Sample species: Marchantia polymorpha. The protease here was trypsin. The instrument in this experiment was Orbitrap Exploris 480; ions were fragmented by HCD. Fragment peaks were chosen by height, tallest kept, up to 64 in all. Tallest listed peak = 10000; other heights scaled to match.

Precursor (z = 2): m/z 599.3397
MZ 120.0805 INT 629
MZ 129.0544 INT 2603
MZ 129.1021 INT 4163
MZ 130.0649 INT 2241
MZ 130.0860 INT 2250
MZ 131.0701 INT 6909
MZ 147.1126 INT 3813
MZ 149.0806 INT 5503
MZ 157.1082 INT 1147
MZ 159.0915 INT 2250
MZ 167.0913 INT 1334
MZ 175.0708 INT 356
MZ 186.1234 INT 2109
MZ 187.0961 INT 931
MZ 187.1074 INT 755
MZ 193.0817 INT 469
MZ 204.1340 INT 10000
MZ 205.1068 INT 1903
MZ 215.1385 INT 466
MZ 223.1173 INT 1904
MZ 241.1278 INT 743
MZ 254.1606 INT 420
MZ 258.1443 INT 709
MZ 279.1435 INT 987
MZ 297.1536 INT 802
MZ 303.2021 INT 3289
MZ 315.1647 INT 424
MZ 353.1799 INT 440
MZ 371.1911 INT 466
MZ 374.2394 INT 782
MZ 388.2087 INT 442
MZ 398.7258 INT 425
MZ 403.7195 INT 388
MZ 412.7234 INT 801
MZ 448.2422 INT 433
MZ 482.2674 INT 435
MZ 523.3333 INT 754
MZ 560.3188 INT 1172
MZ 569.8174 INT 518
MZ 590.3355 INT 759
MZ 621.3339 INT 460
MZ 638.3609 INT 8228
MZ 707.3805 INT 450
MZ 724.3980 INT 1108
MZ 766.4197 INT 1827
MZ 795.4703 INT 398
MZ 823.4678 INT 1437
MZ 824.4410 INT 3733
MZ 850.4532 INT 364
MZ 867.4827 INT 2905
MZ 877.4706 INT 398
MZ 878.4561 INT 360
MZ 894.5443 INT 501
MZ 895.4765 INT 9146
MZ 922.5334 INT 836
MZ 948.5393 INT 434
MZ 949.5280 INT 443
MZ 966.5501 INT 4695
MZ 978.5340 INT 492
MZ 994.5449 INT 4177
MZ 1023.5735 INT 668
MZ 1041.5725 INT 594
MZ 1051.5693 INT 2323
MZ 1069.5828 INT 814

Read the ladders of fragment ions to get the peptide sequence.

The neutral mass is 1196.665 Da for the 2+ precursor at m/z 599.3397.

y ions: C-terminus first, starting mass water plus a proton (19.018):
y1 147.1126: +128.0948 = K
y2 204.1340: +57.0214 = G
y3 303.2021: +99.0681 = V
y4 374.2394: +71.0373 = A
y5 560.3188: +186.0794 = W
y? 1041.5725: +481.2537 = a gap (residues unknown)
The last y ion falls 156.10 short of MH+, which corresponds to R

Take a proton (1.007) as the start and read the b series from the N-terminus:
b2 254.1606: +253.1533 = a mass that would fit P + R
b? 523.3333: +269.1727 = a mass that would fit L/I + R
b? 638.3609: +115.0276 = D
b? 824.4410: +186.0801 = W
b? 895.4765: +71.0355 = A
b? 994.5449: +99.0684 = V
b? 1051.5693: +57.0244 = G
Remaining mass between the last b ion and MH+ - H2O: 128.09 = K

Given the precursor mass, the b ion at 254.1606 and the y ion at 1041.5725 break bonds that are 97.05 apart: P

Putting the steps together: RP<269.1727>DWAVGK. This is not a full sequence.

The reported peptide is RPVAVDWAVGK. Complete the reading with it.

269.1727: VAV, 269.174 by calculation
Peptide mass: 1196.667 Da (calculated).

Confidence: near certain
Annotated peaks: 147.1126 -> y1; 204.1340 -> y2; 303.2021 -> y3; 374.2394 -> y4; 560.3188 -> y5; 1041.5725 -> y10; 254.1606 -> b2; 523.3333 -> b5; 638.3609 -> b6; 824.4410 -> b7; 412.7234 -> b7++; 895.4765 -> b8; 448.2422 -> b8++; 994.5449 -> b9; 1051.5693 -> b10; 129.1021 -> y1-H2O; 130.0860 -> y1-NH3; 186.1234 -> y2-H2O; 187.1074 -> y2-NH3; 621.3339 -> b6-NH3; 403.7195 -> b7-H2O++; 877.4706 -> b8-H2O; 878.4561 -> b8-NH3; 867.4827 -> a8; 966.5501 -> a9; 1023.5735 -> a10; 590.3355 -> prec-H2O++; 159.0915 -> immonium W